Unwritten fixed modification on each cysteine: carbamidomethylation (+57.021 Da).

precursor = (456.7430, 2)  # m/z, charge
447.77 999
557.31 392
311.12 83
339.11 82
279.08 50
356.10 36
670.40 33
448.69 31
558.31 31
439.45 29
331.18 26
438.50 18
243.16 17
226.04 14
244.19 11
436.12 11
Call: QNLPESPK [near certain]
Modified residues: none | Elemental formula: C39H65N11O14 | Theoretical neutral mass: 911.4712 Da | Intensity explained: 90% | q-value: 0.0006 | Protein: Purine nucleoside phosphorylase 1 (punA, P46354) | Species: Bacillus subtilis | Measured neutral mass: 911.471 Da | Residues whose order the peaks leave open: Q1-N2, P4-E5, P7-K8
Assignments: 243.16: b2 | 244.19: y2 | 279.08: y5 2+ | 331.18: y3 | 339.11: b3-NH3 | 356.10: b3 | 447.77: prec-H2O 2+ | 557.31: y5 | 558.31: y5 M+1 | 670.40: y6

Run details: This sample is of Bacillus subtilis subsp. subtilis str. 168 origin. Sample conditions: strain: 168 trp+; material: cells; extract: Lys-C digest; method: LTQ Orbitrap Elite, CID. These are CID spectra. Expect fragment mass errors of up to 0.5 m/z.